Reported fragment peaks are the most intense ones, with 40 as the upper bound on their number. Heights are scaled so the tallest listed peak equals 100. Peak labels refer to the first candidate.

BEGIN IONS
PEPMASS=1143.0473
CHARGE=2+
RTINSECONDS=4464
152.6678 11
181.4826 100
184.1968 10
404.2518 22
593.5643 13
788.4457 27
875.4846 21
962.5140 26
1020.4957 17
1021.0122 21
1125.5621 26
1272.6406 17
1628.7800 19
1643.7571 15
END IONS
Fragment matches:
404.2518	y4+
788.4457	y8+
875.4846	y9+
962.5140	y10+
1125.5621	y11+
1272.6406	y12+
1628.7800	y15+
1020.4957	y19++
Call: NMPVNTNQNFYSSPSTVGVTK
Confidence in the match: fairly high, 90%
Other candidates: none in contention
Modified residues: none; Molecular formula: C98H153N27O34S; Calculated monoisotopic mass: 2284.0794 Da; Mass error: +0.3 ppm; Explained intensity: 51%; Bonds covered: 8 of 20; Source protein: SCY1-like protein 2 (SCYL2, Q6P3W7); Protein's organism: Homo sapiens; Order not fixed by the main ion series: N1-M2, P3-T6, N7-N9, P14-V17, G18-K21

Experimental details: Species sampled: Homo sapiens. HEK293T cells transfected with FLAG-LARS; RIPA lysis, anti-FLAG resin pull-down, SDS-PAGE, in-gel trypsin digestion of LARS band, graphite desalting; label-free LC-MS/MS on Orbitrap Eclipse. Recorded for this sample: strain: HEK293T; material: cells; genotype: overexpression of FLAG-tagged LARS; extract: anti-FLAG affinity purification, in-gel digest of LARS band. Protease for the digest: trypsin. The peptides were measured on Orbitrap Eclipse.